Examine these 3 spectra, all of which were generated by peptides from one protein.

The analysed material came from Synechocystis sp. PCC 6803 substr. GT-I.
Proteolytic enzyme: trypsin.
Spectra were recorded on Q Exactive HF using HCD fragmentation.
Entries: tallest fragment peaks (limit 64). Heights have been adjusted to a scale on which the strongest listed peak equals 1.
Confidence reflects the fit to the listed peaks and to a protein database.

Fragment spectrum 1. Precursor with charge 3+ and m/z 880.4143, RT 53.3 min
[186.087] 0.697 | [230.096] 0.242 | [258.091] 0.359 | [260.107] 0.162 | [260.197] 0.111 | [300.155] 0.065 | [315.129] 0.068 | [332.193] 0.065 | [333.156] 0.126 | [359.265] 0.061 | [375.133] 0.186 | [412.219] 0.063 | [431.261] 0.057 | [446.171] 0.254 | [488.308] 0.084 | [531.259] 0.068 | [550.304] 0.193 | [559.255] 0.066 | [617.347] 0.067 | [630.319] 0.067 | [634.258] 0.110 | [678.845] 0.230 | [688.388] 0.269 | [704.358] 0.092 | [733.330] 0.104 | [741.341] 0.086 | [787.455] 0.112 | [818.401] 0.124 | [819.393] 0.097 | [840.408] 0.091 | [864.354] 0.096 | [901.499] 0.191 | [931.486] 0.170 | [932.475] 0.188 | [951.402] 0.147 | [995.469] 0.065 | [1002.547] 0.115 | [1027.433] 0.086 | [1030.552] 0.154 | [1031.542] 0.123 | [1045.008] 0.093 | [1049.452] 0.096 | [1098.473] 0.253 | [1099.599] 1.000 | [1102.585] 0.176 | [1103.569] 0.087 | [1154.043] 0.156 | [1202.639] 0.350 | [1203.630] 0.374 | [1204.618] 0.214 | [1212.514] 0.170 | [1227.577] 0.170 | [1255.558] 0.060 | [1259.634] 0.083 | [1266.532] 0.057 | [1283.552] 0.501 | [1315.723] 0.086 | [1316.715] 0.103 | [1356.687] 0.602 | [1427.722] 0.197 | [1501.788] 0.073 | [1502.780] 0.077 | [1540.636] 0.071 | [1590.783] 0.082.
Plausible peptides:
1. GQFSMVFDHYAPC(+57.02)PTNVAEEVIK	firm
Peak labels:
260.197 y2
359.265 y3
488.308 y4
617.347 y5
688.388 y6
787.455 y7
901.499 y8
1002.547 y9
1099.599 y10
550.304 y10++
1259.634 y11
630.319 y11++
1356.687 y12
678.845 y12++
1427.722 y13
1590.783 y14
995.469 y17++
1045.008 y18++
1154.043 y20++
1227.577 y21++
186.087 b2
333.156 b3
1049.452 b9
1212.514 b10
1283.552 b11
1540.636 b13
1266.532 b11-NH3
1255.558 a11
230.096 internal-PC(+57.02)-CO
258.091 internal-PC(+57.02)
300.155 internal-VAE
412.219 internal-PTNV
Likely interfering peptide: MQDAITAVINSADVQGK, charge 2, m/z 880.95; its peaks: b2 260.107, y3 332.193, b3 375.133, y4 431.261, b4 446.171, b5 559.255, y7 704.358, y8 818.401, y9 931.486, y10 1030.552, y12 1202.639, y13 1315.723, y15 1501.788

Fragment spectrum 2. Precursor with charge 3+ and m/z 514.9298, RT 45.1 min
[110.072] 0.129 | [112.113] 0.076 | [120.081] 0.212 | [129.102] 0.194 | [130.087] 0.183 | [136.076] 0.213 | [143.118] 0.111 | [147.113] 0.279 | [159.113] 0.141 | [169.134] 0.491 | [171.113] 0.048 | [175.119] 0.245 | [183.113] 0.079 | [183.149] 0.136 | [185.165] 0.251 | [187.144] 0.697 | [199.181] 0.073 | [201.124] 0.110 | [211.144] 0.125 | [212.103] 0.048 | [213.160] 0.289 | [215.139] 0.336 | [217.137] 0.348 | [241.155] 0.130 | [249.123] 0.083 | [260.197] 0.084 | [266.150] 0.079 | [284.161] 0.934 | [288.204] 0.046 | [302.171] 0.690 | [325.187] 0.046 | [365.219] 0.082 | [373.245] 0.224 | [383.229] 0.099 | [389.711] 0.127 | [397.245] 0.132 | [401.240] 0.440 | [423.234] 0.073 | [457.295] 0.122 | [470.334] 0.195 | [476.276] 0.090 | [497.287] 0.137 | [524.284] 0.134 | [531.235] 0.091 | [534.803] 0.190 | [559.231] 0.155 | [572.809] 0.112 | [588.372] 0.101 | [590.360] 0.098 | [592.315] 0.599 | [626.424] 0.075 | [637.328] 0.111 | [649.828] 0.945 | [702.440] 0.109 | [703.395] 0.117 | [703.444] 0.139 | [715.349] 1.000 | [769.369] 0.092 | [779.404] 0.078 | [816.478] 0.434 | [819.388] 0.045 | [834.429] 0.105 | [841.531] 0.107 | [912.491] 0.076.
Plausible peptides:
1. IMDDRFGALTFTR	firm
Peak labels:
175.119 y1
423.234 y3
524.284 y4
912.491 y8
534.803 y9++
592.315 y10++
649.828 y11++
715.349 y12++
217.137 a2
120.081 immonium F

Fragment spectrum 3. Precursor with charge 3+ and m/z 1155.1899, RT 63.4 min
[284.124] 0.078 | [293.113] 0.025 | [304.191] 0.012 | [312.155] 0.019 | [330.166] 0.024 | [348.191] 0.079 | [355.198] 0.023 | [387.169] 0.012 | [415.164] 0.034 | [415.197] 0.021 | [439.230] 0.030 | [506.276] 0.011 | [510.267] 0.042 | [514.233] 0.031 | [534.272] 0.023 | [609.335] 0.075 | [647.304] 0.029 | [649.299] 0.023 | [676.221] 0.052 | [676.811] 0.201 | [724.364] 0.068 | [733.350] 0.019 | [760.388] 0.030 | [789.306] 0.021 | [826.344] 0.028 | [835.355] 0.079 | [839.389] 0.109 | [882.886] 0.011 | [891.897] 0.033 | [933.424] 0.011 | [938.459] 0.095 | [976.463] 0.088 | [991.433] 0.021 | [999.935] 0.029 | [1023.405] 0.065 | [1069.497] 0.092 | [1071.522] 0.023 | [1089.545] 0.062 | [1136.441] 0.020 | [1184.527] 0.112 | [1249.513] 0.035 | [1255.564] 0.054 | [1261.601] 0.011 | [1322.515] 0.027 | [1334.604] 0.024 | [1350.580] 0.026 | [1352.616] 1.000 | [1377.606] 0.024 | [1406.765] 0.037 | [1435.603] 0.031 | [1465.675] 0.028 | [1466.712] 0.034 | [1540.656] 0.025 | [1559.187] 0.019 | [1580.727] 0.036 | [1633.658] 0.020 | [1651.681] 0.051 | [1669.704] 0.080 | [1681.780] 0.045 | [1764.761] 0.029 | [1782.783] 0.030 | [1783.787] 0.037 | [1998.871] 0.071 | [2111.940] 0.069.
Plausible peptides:
1. AYIWDDSGDPEKYEITDIPADMVDDVATYR	firm
Peak labels:
439.230 y3
510.267 y4
609.335 y5
724.364 y6
839.389 y7
938.459 y8
1069.497 y9
1184.527 y10
1255.564 y11
1352.616 y12
676.811 y12++
733.350 y13++
1580.727 y14
1681.780 y15
348.191 b3
534.272 b4
649.299 b5
1023.405 b9
1377.606 b12
1540.656 b13
1669.704 b14
835.355 b14++
1782.783 b15
891.897 b15++
1998.871 b17
999.935 b17++
2111.940 b18
1334.604 y12-H2O
1651.681 b14-H2O
826.344 b14-H2O++
1764.761 b15-H2O
882.886 b15-H2O++
933.424 b16-H2O++
506.276 a4
284.124 internal-PAD
293.113 internal-YE
312.155 internal-ITD-H2O
330.166 internal-ITD
355.198 internal-PEK
415.164 internal-PADM
415.197 internal-IWD
514.233 internal-PADMV
647.304 internal-PEKYE
760.388 internal-PEKYEI
1783.787 b15 13C

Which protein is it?
Elongation factor G 1 (fusA, P28371).

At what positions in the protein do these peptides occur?
AYIWDDSGDPEKYEITDIPADMVDDVATYR (181-210), IMDDRFGALTFTR (315-327), GQFSMVFDHYAPCPTNVAEEVIK (664-686).

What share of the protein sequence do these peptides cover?
Coverage = 66/695 residues = 9%.